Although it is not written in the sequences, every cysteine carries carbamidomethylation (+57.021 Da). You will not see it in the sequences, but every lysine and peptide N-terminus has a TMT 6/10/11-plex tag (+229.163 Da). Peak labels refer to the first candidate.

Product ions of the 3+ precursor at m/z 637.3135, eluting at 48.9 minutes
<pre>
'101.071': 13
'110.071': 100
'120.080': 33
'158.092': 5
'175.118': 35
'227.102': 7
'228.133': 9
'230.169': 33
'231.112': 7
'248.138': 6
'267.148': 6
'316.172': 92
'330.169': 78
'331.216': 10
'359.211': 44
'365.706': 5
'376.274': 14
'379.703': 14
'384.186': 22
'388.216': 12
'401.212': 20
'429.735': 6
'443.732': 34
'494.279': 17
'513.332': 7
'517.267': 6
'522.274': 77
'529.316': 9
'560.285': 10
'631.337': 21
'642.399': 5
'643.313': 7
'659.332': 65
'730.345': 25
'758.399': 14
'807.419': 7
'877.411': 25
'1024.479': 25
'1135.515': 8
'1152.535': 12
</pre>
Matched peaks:
175.118,y1 +R
401.212,y3 +PE
643.313,y5 +NQ
730.345,y6 +S
877.411,y7 +F
1024.479,y8 +F
1152.535,y9 +Q
359.211,b1 +E
522.274,b2 +Y
659.332,b3 +H
330.169,b3++
758.399,b4 +V
379.703,b4++
443.732,b5++ +Q
517.267,b6++ +F
158.092,y1-NH3
384.186,y3-NH3
1135.515,y9-NH3
331.216,a1
494.279,a2
631.337,a3
227.102,int PE
228.133,int VQ
101.071,imm Q
110.071,imm H
120.080,imm F
230.169,tag ion
Sequence: EYHVQFFSNQPER, probability 0.99
Intensity explained: 80%; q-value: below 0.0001; From protein: Histone-lysine N-methyltransferase NSD3 (Nsd3, Q6P2L6); Location: 307-319; Species: Mus musculus; Measured neutral mass: 1908.919 Da; Order not shown by the fragments: N9-Q10, P11-E12

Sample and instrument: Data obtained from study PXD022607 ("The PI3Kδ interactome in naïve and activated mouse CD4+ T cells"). Sample origin: Mus musculus. Experimental condition: material: CD4+ T cell blasts; extract: streptavidin affinity purification; mixed: p110δ-AviTag vs control pull-down, unstimulated vs TCR-stimulated. The proteins underwent trypsin digestion. Tandem mass spectra were obtained on Q Exactive Plus by means of HCD fragmentation.